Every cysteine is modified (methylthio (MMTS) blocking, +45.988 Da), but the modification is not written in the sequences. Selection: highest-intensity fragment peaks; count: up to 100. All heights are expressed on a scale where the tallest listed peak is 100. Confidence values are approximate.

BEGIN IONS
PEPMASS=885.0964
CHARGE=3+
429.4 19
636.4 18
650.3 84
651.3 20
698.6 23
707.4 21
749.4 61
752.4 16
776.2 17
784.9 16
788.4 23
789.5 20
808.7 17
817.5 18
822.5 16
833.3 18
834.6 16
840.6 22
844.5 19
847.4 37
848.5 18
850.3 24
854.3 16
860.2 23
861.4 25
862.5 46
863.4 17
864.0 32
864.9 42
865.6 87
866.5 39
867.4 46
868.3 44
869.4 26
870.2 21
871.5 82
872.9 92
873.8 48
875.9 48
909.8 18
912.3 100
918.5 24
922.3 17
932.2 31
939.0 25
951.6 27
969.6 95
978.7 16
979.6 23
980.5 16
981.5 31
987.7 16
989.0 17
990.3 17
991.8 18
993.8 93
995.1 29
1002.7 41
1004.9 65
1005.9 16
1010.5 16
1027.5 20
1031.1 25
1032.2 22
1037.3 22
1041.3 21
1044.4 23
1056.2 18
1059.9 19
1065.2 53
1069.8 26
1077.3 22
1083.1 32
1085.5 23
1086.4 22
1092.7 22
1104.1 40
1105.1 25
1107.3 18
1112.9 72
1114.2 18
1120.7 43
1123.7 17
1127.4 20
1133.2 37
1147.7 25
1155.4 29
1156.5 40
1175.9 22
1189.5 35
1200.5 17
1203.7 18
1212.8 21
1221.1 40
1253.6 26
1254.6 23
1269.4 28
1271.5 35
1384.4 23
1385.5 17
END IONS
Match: VLESPPEIGYDALNNEYVNM(ox)IEK
Probability correct: 99%
Modifications: oxidation on M20 | Precursor error: +1.7 ppm | Backbone bonds with an ion: 15 of 22 | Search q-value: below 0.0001 | Organism: Bemisia tabaci | Observed mass: 2652.267 Da | Order taken from the database: V1-L2, P5-E7, G9-Y10, L13-N14, N19-M20, E22-K23
Fragment matches:
650.3	y5
749.4	y6
912.3	y7
1041.3	y8
1155.4	y9
784.9	y13(2+)
951.6	y16(2+)
1112.9	y19(2+)
1156.5	y20(2+)
1221.1	y21(2+)
429.4	b4
752.4	b7
865.6	b8
1085.5	b10
1200.5	b11
1271.5	b12
636.4	b12(2+)
871.5	b16(2+)
1002.7	b18(2+)
1133.2	b20(2+)
1189.5	b21(2+)
862.5	b16-H2O(2+)
651.3	y5 M+1

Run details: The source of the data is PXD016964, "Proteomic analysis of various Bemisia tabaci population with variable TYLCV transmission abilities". The sample is from Bemisia tabaci. Recorded for this sample: material: whole adult insects; medium: cotton seedlings. The proteins were cleaved with trypsin. Data acquired on LTQ Orbitrap Velos. Low-resolution MS/MS; allow 0.5 m/z on fragment masses.